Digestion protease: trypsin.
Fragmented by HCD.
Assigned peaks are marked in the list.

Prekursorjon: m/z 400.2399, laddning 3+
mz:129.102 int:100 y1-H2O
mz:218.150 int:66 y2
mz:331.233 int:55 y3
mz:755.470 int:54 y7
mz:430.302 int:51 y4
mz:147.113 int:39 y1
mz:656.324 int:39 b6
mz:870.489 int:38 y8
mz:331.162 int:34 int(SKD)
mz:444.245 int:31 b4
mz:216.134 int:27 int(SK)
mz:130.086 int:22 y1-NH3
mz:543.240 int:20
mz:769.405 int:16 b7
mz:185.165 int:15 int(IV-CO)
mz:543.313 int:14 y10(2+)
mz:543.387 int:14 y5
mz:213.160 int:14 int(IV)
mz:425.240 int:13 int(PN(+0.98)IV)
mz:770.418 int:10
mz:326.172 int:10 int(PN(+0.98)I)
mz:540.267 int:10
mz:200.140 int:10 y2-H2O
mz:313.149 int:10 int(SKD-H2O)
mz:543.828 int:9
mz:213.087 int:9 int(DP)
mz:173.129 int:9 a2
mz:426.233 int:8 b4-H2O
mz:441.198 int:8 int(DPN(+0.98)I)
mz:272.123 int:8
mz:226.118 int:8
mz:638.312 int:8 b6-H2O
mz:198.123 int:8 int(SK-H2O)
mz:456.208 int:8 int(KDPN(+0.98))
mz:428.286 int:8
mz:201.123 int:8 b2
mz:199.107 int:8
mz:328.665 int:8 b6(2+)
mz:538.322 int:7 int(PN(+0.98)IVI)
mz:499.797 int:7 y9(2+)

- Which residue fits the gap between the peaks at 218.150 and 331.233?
  The spacing of 113.083 matches leucine or isoleucine (L/I), whose residue mass is 113.084.

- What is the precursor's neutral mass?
  1197.698 Da, calculated as (m/z − 1.00728) × 3.

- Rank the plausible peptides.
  {"LSKDPN(+0.98)IVIAK": "99%"}

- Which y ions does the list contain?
  y1, y2, y3, y4, y5, y7, y8, y9 and y10.

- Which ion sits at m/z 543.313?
  Identity of m/z 543.313: y10(2+) - the last 10 residues (SKDPNIVIAK), charge 2+.